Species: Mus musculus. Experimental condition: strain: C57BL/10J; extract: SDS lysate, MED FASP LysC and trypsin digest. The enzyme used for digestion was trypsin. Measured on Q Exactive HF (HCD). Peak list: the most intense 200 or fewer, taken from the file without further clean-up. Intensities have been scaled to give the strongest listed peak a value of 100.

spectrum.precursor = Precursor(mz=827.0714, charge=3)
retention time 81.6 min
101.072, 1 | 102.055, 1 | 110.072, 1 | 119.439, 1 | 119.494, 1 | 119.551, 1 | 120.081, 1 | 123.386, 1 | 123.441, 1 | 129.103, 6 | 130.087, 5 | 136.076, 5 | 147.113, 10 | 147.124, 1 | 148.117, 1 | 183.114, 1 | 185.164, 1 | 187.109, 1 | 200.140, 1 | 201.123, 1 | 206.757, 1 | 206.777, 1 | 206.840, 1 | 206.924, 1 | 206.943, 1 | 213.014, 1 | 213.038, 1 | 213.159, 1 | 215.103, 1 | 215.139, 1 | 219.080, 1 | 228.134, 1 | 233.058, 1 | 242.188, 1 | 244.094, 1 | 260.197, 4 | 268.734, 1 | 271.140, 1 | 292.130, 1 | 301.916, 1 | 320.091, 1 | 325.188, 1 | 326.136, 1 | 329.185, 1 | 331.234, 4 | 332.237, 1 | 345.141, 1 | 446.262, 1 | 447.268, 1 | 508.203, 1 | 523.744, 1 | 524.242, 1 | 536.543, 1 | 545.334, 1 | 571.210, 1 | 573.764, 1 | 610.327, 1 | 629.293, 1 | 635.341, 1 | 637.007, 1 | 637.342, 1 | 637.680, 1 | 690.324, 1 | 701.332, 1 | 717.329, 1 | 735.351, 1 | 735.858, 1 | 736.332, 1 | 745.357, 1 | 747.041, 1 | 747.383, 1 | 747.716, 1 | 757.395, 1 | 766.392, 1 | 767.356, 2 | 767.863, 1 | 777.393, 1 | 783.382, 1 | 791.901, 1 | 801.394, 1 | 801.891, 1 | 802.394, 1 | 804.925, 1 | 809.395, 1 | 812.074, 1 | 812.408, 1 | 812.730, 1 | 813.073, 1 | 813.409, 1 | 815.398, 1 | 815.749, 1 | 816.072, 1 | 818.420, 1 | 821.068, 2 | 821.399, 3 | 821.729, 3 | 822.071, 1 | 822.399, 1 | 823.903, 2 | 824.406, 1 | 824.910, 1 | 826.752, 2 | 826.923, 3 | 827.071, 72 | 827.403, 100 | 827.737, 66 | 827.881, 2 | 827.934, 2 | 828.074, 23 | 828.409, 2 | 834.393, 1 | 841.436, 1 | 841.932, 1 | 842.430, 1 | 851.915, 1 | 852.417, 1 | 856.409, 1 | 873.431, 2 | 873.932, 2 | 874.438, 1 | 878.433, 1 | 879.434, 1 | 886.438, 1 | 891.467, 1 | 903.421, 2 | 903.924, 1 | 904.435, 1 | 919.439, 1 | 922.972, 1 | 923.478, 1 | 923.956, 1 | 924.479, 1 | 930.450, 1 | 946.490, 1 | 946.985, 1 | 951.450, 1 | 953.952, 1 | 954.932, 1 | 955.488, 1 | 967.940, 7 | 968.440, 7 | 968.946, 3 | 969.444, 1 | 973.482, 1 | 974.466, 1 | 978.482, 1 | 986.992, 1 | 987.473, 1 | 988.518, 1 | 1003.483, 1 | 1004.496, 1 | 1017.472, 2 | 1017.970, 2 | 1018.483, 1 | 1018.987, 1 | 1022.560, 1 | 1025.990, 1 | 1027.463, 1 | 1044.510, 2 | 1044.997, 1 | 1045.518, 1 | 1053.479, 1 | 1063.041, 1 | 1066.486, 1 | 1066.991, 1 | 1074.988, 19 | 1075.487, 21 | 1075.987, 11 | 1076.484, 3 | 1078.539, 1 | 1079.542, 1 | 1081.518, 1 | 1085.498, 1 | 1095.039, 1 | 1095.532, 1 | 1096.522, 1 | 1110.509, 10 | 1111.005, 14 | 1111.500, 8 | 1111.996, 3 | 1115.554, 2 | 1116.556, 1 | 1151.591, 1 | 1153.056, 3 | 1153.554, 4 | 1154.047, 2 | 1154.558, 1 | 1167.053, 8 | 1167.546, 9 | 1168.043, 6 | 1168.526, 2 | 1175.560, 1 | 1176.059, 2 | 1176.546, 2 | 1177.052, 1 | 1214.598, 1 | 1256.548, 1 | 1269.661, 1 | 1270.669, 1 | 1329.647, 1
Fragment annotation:
y1: 147.11
y2: 260.20
y3: 331.23
y4: 446.26
y5: 545.33
y7: 777.39
y8: 878.43
y10: 1078.54
y19+++: 747.04
b5: 571.21
b8++: 523.74
b11++: 701.33
b13++: 801.39
b14++: 851.92
b15++: 903.42
b16++: 967.94
b17++: 1017.47
b18++: 1074.99
b19++: 1110.51
b20++: 1167.05
y1-H2O: 129.10
y1-NH3: 130.09
y2-H2O: 242.19
y16-NH3++: 946.49
y20-NH3++: 1176.06
b12-NH3++: 736.33
b18-NH3++: 1066.49
prec-H2O+++: 821.07
prec-NH3+++: 821.40
prec+++: 827.07
internal-SL-H2O: 183.11
internal-VD-CO: 187.11
internal-QV-CO: 200.14
internal-SL: 201.12
internal-VD: 215.10
internal-LT: 215.14
internal-QV: 228.13
internal-CE: 233.06
internal-NE: 244.09
internal-QSL: 329.19
immonium Q: 101.07
immonium E: 102.06
immonium Y: 136.08
y1 13C: 148.12
y3 13C: 332.24
b8++ 13C: 524.24
y19+++ 13C: 747.38
y19+++ 13C2: 747.72
b13++ 13C: 801.89
prec-NH3+++ 13C: 821.73
prec+++ 13C: 827.40
prec+++ 13C2: 827.74
prec+++ 13C3: 828.07
b14++ 13C: 852.42
y8 13C: 879.43
b15++ 13C: 903.92
y16-NH3++ 13C: 946.99
b16++ 13C: 968.44
b16++ 13C2: 968.95
b16++ 13C3: 969.44
b17++ 13C: 1017.97
b18-NH3++ 13C: 1066.99
b18++ 13C: 1075.49
b18++ 13C2: 1075.99
b18++ 13C3: 1076.48
y10 13C: 1079.54
b19++ 13C: 1111.01
b19++ 13C2: 1111.50
b19++ 13C3: 1112.00
b20++ 13C: 1167.55
b20++ 13C2: 1168.04
Call: (pyro)-QESNEYRRQVQSLTCEVDALK
Estimated confidence: 99%
Mods: cyclisation to pyroglutamate on the N-terminus
Calculated monoisotopic mass: 2478.1809 Da
Mass error: +4.6 ppm
Matched intensity: 83%
Cleavages seen: 12 of 20
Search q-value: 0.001
Observed mass: 2478.192 Da
Order not fixed by the main ion series: Q1-E2, S3-E5, Y6-R8, Q9-Q11, S12-L13
Further peaks fit a co-eluting peptide: AGYTDQVVIGM(ox)DVAASEFYRSGK [z=3] - b3 292.13, y4 447.27, b5 508.20, y8 973.48, y9 1044.51, y10 1115.55, y12 1329.65